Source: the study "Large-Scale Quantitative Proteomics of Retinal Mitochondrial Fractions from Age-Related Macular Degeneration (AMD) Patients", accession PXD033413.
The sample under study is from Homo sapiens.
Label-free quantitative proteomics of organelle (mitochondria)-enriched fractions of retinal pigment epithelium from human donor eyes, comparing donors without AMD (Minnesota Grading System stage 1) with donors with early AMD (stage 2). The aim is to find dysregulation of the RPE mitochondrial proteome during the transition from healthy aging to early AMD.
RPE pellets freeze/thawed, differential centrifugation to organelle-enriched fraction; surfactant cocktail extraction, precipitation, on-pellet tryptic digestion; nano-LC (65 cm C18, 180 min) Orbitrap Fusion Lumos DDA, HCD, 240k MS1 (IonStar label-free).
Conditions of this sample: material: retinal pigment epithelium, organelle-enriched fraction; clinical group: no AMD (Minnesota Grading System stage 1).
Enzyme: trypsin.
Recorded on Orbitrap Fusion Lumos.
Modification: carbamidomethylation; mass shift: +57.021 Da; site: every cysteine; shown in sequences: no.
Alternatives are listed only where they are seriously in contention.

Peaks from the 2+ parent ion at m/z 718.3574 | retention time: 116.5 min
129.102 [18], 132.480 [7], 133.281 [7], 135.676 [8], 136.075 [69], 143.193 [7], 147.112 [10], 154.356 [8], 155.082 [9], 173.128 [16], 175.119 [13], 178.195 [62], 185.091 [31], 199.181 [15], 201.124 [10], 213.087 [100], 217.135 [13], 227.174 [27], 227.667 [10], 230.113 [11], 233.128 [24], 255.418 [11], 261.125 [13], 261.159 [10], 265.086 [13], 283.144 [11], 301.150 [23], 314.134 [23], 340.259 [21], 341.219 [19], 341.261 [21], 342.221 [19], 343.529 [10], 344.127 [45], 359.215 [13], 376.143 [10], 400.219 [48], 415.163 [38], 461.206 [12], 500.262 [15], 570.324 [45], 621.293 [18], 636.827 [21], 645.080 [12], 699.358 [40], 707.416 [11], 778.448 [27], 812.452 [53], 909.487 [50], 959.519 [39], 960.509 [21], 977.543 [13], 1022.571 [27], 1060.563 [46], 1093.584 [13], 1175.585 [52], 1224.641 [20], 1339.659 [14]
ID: YPDTFLEGIVN(-nh3)GK 75%
Matched peaks:
136.075	imm(Y)
812.452	y8
1175.585	y11
400.219	y4
1060.563	y10
570.324	y6
699.358	y7
959.519	y9
233.128	a2
301.150	y3
314.134	internal-PDT
636.827	y12 2+
129.102	y1-H2O
261.125	b2
461.206	internal-PDTF
147.112	y1